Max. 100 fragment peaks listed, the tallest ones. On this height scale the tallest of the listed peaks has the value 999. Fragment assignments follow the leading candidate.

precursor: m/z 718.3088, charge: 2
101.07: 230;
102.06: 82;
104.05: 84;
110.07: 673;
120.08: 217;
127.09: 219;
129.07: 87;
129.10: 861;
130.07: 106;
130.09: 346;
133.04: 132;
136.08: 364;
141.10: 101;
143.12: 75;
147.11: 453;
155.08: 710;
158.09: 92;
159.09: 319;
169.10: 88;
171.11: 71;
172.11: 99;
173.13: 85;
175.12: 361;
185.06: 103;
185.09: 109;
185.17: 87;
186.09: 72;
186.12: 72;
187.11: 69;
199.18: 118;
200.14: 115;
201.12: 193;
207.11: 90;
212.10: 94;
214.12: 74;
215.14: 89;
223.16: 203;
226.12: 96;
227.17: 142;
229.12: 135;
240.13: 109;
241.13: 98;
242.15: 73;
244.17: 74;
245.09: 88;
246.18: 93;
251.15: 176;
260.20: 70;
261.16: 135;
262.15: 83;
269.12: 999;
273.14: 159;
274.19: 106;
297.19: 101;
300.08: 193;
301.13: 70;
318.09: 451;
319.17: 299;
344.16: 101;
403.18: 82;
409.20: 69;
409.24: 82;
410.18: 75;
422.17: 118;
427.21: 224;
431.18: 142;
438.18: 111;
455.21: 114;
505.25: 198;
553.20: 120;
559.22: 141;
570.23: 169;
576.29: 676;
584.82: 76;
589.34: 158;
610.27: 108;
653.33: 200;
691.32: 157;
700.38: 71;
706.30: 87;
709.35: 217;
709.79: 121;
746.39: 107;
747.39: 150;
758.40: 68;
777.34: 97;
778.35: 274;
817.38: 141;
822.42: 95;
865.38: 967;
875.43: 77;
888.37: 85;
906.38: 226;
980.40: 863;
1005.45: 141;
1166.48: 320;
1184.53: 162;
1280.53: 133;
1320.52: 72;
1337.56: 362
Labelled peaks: 147.11 [y1] | 422.17 [y3] | 559.22 [y4] | 706.30 [y5] | 777.34 [y6] | 906.38 [y7] | 1005.45 [y8] | 318.09 [b3] | 431.18 [b4] | 129.10 [y1-H2O] | 130.09 [y1-NH3] | 888.37 [y7-H2O] | 185.06 [b2-H2O] | 300.08 [b3-H2O] | 403.18 [a4] | 709.79 [parent-NH3 2+] | 102.06 [Imm-E] | 110.07 [Imm-H] | 120.08 [Imm-F] | 133.04 [Imm-C(cam)]
Possible sequences:
1. DSDLVEAFHC[Carbamidomethyl]DK (0.90)
Mods: carbamidomethylation on C10 | Precursor error: -3.8 ppm | Explained intensity: 25% | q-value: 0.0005 | Protein's organism: Mus musculus | Measured neutral mass: 1434.603 Da
Probable co-eluting peptide: PGNWDSSDAWGSR, charge 2, m/z 717.81; its peaks: 155.08 [b2] | 175.12 [y1] | 262.15 [y2] | 269.12 [b3] | 319.17 [y3] | 505.25 [y4] | 570.23 [b5] | 576.29 [y5] | 778.35 [y7] | 865.38 [y8] | 980.40 [y9] | 1166.48 [y10] | 1280.53 [y11] | 1337.56 [y12]

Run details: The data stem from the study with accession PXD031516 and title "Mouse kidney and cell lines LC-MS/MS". The sample was taken from Mus musculus. Experimental condition: genotype: wild type. Digested with trypsin. Spectra were acquired by HCD fragmentation.